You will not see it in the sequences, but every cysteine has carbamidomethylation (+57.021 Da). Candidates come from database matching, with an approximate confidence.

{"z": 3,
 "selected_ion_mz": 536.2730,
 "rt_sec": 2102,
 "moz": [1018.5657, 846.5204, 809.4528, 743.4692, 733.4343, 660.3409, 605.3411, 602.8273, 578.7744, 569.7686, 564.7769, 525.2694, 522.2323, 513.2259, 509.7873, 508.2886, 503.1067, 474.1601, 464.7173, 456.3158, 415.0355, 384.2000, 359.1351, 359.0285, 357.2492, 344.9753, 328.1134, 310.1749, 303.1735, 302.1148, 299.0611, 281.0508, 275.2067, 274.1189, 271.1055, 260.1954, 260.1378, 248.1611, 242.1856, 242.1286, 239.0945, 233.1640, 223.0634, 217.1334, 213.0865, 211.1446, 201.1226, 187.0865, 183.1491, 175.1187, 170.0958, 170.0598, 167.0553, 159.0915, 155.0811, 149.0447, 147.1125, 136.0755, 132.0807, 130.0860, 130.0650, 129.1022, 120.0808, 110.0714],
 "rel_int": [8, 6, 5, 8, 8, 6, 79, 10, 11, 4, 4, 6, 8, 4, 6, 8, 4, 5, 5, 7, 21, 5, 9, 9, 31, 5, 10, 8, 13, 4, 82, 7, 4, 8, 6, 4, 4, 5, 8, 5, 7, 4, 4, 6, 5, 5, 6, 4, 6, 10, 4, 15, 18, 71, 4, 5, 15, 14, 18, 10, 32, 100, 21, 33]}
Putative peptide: WTDWGDLKPGIYR - 99%
Theoretical neutral mass: 1605.7940 Da; Precursor mass error: +2.0 ppm; Taxon: Homo sapiens; Measured neutral mass: 1605.797 Da; Stretches of unproven order: W1-T2, G5-D6, I11-Y12
Peak assignments: y1 = 175.12, y4 = 508.29, y5 = 605.34, y5++ = 303.17, y6 = 733.43, y7 = 846.52, y9 = 1018.57, y9++ = 509.79, y10++ = 602.83, y11++ = 660.34, b10++ = 578.77, b10-H2O++ = 569.77, a2 = 260.14, int(DWG) = 359.14, int(DWGD) = 474.16, imm(Y) = 136.08, imm(W) = 159.09

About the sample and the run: The sample originates from Homo sapiens. Sample details: material: urine; clinical group: healthy; extract: protein fraction (ultrafiltration retentate, digested); fraction: fraction 7-9; method: LC-MS/MS, Q Exactive. The technique used to fragment the peptides was HCD.